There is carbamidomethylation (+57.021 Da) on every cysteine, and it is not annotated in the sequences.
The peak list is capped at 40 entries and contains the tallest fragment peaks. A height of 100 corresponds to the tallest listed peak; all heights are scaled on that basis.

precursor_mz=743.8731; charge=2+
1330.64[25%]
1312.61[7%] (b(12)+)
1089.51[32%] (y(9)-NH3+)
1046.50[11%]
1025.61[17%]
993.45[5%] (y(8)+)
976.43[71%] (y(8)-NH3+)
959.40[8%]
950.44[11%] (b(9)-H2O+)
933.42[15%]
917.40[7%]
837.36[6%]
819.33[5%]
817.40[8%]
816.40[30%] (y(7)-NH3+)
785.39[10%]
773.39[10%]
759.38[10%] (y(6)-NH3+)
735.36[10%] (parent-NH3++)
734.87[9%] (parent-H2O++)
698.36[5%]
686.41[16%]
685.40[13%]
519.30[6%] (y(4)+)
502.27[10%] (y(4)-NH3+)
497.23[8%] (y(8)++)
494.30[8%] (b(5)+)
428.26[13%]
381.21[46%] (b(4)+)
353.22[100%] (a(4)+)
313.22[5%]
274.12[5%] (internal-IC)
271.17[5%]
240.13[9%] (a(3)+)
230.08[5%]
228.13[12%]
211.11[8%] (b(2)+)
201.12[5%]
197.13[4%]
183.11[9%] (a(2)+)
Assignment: (pyro)-QVGIICGQESTRR (90%)
Modifications: cyclisation to pyroglutamate on the N-terminus
Monoisotopic mass: 1485.7358 Da
Error: -2.8 ppm
Intensity explained: 66%
Source protein: TGF-beta-activated kinase 1 and MAP3K7-binding protein 1 (TAB1, Q15750)
Protein's organism: Homo sapiens
Neutral mass: 1485.732 Da

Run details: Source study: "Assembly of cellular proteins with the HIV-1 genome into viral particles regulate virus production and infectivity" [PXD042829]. The sample is from Homo sapiens. Conditions of this sample: strain: SupT1; material: Flag immunoprecipitate from cell lysate. The peptides come from proteins digested with trypsin. Acquisition was done on Q Exactive. Fragment m/z values are singly charged equivalents where a charge could be assigned, and as recorded otherwise.